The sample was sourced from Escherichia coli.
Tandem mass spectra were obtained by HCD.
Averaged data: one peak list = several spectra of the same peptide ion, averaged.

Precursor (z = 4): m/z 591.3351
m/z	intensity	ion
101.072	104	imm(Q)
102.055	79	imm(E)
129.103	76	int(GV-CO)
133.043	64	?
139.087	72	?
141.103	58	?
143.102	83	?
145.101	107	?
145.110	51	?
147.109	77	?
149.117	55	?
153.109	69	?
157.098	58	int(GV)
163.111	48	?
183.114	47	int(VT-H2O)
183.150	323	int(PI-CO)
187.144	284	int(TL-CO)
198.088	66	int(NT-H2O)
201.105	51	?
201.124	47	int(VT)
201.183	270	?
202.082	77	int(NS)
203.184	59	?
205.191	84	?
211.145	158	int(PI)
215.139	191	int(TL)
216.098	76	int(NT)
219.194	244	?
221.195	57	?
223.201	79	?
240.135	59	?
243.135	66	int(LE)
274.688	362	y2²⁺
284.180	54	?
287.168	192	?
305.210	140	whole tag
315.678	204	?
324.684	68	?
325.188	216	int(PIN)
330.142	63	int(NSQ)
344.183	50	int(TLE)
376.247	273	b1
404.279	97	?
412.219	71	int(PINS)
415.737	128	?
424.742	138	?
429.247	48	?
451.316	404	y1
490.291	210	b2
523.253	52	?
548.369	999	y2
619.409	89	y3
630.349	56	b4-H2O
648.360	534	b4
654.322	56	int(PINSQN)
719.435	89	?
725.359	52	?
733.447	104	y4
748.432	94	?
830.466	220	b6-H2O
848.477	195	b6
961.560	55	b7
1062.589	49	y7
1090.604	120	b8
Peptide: (itraq8)-ANTGVTLEPINSQNAPK(itraq8)
How sure: 0.99
PTMs: an iTRAQ 8-plex tag on the N-terminus and an iTRAQ 8-plex tag on K17
Theoretical neutral mass: 2361.3113 Da
Protein's organism: Escherichia coli
Stretches of unproven order: T3-G4, V5-T6, P9-I10, N11-Q13